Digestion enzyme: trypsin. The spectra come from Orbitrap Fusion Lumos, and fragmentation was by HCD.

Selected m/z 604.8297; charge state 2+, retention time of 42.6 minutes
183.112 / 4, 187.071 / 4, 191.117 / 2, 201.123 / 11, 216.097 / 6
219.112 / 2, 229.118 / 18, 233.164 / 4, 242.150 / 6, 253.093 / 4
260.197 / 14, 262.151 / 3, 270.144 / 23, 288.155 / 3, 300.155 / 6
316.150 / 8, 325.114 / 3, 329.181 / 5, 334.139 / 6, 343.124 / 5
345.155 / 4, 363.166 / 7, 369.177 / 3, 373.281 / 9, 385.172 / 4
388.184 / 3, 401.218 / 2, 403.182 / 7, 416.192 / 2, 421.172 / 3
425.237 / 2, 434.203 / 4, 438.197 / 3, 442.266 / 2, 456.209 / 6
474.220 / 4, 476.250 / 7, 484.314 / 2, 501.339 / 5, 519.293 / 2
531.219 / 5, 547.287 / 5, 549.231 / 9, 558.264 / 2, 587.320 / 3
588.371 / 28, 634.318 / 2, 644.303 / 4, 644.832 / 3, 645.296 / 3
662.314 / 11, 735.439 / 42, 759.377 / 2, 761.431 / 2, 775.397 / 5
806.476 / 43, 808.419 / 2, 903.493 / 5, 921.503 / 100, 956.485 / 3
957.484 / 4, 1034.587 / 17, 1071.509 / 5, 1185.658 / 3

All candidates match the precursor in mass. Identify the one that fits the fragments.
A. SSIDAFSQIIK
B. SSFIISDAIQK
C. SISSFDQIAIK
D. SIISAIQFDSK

A (SSIDAFSQIIK). Match counts for b and y ions: 11 for A, 1 for B, 4 for C and 2 for D.

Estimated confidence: firm
Ion assignments: 260.20 y2, 373.28 y3, 501.34 y4, 588.37 y5, 735.44 y6, 806.48 y7, 921.50 y8, 1034.59 y9, 288.16 b3, 403.18 b4, 474.22 b5, 484.31 y4-NH3, 903.49 y8-H2O, 270.14 b3-H2O, 385.17 b4-H2O, 456.21 b5-H2O, 183.11 internal SI-H2O, 187.07 internal DA, 191.12 internal AF-CO, 201.12 internal SI, 216.10 internal SQ, 219.11 internal AF, 229.12 internal ID, 242.15 internal QI, 300.16 internal IDA, 316.15 internal SID, 329.18 internal SQI, 334.14 internal DAF, 345.16 internal FSQ-H2O, 363.17 internal FSQ, 421.17 internal DAFS, 434.20 internal AFSQ, 442.27 internal SQII, 476.25 internal FSQI